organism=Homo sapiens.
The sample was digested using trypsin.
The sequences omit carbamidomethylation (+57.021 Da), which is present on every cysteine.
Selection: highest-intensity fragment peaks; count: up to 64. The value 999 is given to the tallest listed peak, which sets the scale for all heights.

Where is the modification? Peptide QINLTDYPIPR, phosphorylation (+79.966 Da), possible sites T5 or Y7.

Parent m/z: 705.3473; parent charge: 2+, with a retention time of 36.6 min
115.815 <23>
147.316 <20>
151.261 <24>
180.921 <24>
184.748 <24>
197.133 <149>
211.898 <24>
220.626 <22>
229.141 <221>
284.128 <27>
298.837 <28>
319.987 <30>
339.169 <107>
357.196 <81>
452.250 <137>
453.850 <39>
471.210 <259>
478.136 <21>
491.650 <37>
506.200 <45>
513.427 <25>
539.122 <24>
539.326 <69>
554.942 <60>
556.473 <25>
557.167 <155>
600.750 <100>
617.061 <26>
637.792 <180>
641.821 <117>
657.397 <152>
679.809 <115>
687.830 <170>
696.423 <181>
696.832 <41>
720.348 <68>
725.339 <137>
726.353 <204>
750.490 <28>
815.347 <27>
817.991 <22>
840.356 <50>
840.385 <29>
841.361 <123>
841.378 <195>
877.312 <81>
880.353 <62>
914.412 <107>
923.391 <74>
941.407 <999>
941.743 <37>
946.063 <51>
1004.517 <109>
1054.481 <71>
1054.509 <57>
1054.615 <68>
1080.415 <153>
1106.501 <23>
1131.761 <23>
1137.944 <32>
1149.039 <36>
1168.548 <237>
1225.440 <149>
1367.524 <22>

Evidence: y5 at 725.339 and y6 at 840.356. Fits Y7. Does not fit T5. It sits on Y7: QINLTDY[Phospho]PIPR.

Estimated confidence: near certain, 99%
Assigned peaks: {"339.169": "b3-NH3", "452.250": "b4-NH3", "471.210": "y7(2+)", "557.167": "TDY[Phospho]P internal", "696.832": "precursor-NH3(2+)", "725.339": "y5", "840.356": "y6", "923.391": "y7-H2O", "941.407": "y7", "1054.509": "y8", "1168.548": "y9"}